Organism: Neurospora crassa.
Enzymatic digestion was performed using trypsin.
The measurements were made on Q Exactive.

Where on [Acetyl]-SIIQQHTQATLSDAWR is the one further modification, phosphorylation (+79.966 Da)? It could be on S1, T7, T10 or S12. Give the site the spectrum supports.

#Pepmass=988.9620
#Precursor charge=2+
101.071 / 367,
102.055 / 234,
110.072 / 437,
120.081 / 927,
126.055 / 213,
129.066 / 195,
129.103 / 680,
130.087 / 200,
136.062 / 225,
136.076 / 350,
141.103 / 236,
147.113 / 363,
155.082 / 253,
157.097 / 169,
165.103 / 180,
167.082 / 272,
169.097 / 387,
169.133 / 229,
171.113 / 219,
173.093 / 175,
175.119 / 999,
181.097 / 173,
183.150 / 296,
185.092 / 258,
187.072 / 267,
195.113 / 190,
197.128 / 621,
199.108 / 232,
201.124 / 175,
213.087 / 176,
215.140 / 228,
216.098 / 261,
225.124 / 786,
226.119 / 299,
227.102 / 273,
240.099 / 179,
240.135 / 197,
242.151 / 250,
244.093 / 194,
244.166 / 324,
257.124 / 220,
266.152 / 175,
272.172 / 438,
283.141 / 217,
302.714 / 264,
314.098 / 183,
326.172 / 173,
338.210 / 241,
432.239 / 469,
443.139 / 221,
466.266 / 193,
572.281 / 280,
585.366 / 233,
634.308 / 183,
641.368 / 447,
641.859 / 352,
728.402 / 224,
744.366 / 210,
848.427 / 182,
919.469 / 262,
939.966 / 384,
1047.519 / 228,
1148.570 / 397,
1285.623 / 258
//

Checked against y10 at 1148.570 and y11 at 1285.623: S1 fits, no fit for T7. y8 at 919.469, y10 at 1148.570 and y11 at 1285.623 can be matched with the modification on S1, but not with it on T10. Judged by y8 at 919.469, y10 at 1148.570 and y11 at 1285.623, the fit is to S1 and not to S12. S1 bears the modification, and the peptide is [Acetyl]-S[Phospho]IIQQHTQATLSDAWR.

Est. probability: 99%
Annotation: 101.071 -> immonium Q, 110.072 -> immonium H, 175.119 -> y1, 225.124 -> b2-H3PO4, 338.210 -> b3-H3PO4, 432.239 -> y3, 466.266 -> b4-H3PO4, 634.308 -> y11-H2O²⁺, 848.427 -> y7, 919.469 -> y8, 939.966 -> parent-H3PO4²⁺, 1047.519 -> y9, 1148.570 -> y10, 1285.623 -> y11